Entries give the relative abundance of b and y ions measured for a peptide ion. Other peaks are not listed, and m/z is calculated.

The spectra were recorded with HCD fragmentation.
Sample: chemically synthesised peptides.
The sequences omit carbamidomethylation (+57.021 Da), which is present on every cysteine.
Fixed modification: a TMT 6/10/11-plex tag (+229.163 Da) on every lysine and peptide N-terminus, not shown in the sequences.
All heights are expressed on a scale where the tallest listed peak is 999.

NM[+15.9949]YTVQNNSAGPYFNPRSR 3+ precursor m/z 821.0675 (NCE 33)
175.119	340	y1
258.156	370	y4(2+)
262.151	200	y2
315.178	90	y5(2+)
344.213	330	b1
388.712	60	y6(2+)
491.249	130	b2
515.305	210	y4
518.770	360	y8(2+)
547.281	460	y9(2+)
582.799	360	y10(2+)
626.315	290	y11(2+)
629.348	70	y5
654.312	210	b3
683.337	170	y12(2+)
740.358	90	y13(2+)
755.360	390	b4
804.387	150	y14(2+)
853.922	589	y15(2+)
854.428	999	b5
904.445	170	y16(2+)
939.480	90	y7
982.487	300	b6
985.977	300	y17(2+)
1036.532	190	y8
1093.554	170	y9
1096.529	130	b7
1100.526	80	b17(2+)
1144.042	100	b18(2+)
1164.591	150	y10

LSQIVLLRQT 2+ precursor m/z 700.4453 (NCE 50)
120.066	50	y1
248.124	30	y2
343.254	380	b1
404.225	70	y3
430.286	340	b2
517.309	40	y4
558.345	999	b3
630.393	20	y5
671.429	509	b4
729.462	20	y6
770.497	210	b5
842.546	10	y7
883.581	40	b6
1057.636	10	y9

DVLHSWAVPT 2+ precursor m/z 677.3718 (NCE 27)
217.118	340	y2
316.187	20	y3
391.224	80	b5(2+)
484.264	170	b6(2+)
519.782	999	b7(2+)
557.350	40	b3
569.316	599	b8(2+)
694.409	70	b4
781.441	50	b5
967.520	30	b6
1038.557	150	b7
1137.625	430	b8

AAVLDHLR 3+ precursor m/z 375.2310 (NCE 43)
175.119	420	y1
213.135	80	y3(2+)
288.203	230	y2
301.207	669	b1
372.244	999	b2
425.262	260	y3
471.313	240	b3
540.289	40	y4
653.373	20	y5
699.424	10	b5

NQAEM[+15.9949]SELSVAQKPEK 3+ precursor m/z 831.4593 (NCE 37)
344.213	210	b1
376.276	350	y1
472.272	220	b2
480.318	120	y4(2+)
505.318	60	y2
543.309	210	b3
544.347	160	y5(2+)
579.866	220	y6(2+)
602.371	999	y3
629.400	80	y7(2+)
672.351	310	b4
672.916	100	y8(2+)
729.458	110	y9(2+)
793.980	100	y10(2+)
819.387	50	b5
837.496	110	y11(2+)
906.419	30	b6
946.003	70	b13(2+)
959.629	160	y4
975.535	30	y13(2+)
1035.461	70	b7
1059.051	30	b15(2+)
1075.082	20	y15(2+)
1087.688	100	y5
1148.546	30	b8
1158.725	200	y6
1235.578	20	b9
1257.793	60	y7
1344.825	80	y8
1405.683	20	b11
1457.909	30	y9